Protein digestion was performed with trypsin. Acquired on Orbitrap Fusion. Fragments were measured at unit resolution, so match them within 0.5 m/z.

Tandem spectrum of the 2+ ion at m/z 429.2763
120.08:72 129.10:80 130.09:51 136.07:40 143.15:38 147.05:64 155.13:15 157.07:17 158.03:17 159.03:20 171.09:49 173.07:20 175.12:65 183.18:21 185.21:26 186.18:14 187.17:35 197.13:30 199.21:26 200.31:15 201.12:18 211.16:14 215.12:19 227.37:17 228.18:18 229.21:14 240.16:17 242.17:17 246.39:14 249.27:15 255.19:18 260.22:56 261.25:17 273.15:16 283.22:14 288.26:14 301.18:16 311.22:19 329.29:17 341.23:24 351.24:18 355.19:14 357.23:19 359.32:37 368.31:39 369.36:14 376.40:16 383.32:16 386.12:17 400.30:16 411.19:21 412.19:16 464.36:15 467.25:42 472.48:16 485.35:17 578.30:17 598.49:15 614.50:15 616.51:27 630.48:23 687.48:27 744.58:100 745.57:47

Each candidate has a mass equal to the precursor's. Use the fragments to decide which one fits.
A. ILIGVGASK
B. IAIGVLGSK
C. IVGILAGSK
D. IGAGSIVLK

IGAGSIVLK, choice D. The b and y ions that match come to 3 for A, 4 for B, 3 for C and 11 for D.

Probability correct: 0.99
Annotation: y1 at 147.05, y2 at 260.22, y3 at 359.32, y4 at 472.48, y6 at 616.51, y7 at 687.48, y8 at 744.58, b2 at 171.09, b3 at 242.17, b5 at 386.12, b7 at 598.49, y1-H2O at 129.10, y3-H2O at 341.23, a2 at 143.15, y8 M+1 at 745.57